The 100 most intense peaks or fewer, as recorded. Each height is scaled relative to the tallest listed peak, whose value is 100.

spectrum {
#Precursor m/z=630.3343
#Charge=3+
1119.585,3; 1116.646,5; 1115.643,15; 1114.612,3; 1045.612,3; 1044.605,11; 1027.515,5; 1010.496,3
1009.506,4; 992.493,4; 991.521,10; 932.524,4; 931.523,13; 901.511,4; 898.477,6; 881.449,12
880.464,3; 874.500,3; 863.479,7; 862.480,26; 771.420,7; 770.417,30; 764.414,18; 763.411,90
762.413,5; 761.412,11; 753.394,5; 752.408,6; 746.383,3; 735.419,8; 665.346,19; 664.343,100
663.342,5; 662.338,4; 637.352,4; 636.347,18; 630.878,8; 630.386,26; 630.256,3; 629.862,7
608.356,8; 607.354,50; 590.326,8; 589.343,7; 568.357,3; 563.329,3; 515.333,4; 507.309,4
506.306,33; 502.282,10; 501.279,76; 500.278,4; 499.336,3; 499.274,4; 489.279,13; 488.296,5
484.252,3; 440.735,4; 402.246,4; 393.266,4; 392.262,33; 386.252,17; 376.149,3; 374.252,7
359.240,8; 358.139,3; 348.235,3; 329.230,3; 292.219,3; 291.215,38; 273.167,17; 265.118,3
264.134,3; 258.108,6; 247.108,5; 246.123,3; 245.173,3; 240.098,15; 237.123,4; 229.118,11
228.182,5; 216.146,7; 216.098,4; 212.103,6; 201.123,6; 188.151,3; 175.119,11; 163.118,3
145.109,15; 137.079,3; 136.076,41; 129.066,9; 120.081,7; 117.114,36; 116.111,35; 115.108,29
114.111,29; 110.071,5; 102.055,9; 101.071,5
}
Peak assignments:
101.071: imm Q
102.055: imm E
114.111: reporter ion
115.108: reporter ion
116.111: reporter ion
117.114: reporter ion
136.076: imm Y
137.079: imm Y isotope
145.109: intact tag
201.123: int ID-CO
216.098: int TN
229.118: int ID
237.123: int YT-CO
240.098: int EQ-H2O
245.173: a1
247.108: int YT-H2O
258.108: int EQ
265.118: int YT
273.167: b1
291.215: y1
292.219: y1 isotope
374.252: y2-H2O
386.252: b2
392.262: y2
393.266: y2 isotope
440.735: y6-H2O^2+
484.252: b3-NH3
488.296: y3-H2O
489.279: y3-NH3
501.279: b3
502.282: b3 isotope
506.306: y3
507.309: y3 isotope
589.343: y4-H2O
590.326: y4-NH3
607.354: y4
608.356: y4 isotope
636.347: a4
637.352: a4 isotope
664.343: b4
665.346: b4 isotope
735.419: a5
746.383: b5-NH3
752.408: y5-H2O
753.394: y5-NH3
763.411: b5
764.414: b5 isotope
770.417: y5
771.420: y5 isotope
862.480: b6
863.479: b6 isotope
880.464: y6-H2O
881.449: y6-NH3
898.477: y6
991.521: b7
1009.506: y7-H2O
1010.496: y7-NH3
1027.515: y7
1119.585: b8
Peptide call: [+144.1021]-QIDYVVEQYTNTK[+144.1021] - 99%
PTMs: an iTRAQ 4-plex tag on the N-terminus and an iTRAQ 4-plex tag on K13 | Error: -0.6 ppm | Explained intensity: 80% | Bond coverage: 12 of 12 | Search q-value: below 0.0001 | Protein: Prominin-1 (Prom1, O54990) | Protein positions: 212-224 | Organism: Mus musculus | Observed mass: 1887.981 Da

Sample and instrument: This sample is of Mus musculus origin. Recorded for this sample: material: sperm; itraq mix: Cmtm4 knockout and wild type. Digestion: trypsin. The measurements were made on Q Exactive.